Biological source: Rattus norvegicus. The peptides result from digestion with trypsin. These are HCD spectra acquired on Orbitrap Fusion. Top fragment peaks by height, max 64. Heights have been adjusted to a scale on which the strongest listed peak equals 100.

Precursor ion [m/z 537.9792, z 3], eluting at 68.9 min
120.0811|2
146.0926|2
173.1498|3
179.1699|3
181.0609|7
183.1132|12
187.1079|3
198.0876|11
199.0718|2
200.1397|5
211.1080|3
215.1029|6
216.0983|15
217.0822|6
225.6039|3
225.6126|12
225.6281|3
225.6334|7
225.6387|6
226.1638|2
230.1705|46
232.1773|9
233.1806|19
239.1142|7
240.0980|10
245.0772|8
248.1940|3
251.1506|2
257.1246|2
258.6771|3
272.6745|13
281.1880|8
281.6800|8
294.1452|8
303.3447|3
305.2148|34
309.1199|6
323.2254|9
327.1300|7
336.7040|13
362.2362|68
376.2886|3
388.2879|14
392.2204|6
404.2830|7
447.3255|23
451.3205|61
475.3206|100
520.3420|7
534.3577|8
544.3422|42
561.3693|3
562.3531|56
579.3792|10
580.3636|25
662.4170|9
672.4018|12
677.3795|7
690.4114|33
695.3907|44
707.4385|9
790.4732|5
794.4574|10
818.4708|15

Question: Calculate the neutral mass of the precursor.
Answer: Take the m/z, subtract 1.00728, multiply what remains by 3, and you get 1610.916 Da.

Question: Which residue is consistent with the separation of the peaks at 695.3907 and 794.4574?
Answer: A difference of 99.0667 is observed; it matches valine (V), residue mass 99.0684.

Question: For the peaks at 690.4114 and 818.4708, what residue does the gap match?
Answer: The residue matching the gap of 128.0594 is glutamine (Q), residue mass 128.0586.

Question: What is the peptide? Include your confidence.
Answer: [+304.2071]-GLSQQVDEK[+304.2071] - 0.99

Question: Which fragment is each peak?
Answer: [(187.1079, "internal VD-CO"), (198.0876, "internal SQ-H2O"), (215.1029, "internal VD"), (216.0983, "internal SQ"), (217.0822, "internal DE-CO"), (226.1638, "y1(2+)"), (245.0772, "internal DE"), (257.1246, "internal QQ"), (281.6800, "y2-H2O(2+)"), (305.2148, "intact tag"), (362.2362, "b1"), (447.3255, "a2"), (451.3205, "y1"), (475.3206, "b2"), (534.3577, "a3"), (544.3422, "b3-H2O"), (562.3531, "b3"), (580.3636, "y2"), (662.4170, "a4"), (672.4018, "b4-H2O"), (677.3795, "y3-H2O"), (690.4114, "b4"), (695.3907, "y3"), (790.4732, "a5"), (794.4574, "y4"), (818.4708, "b5")]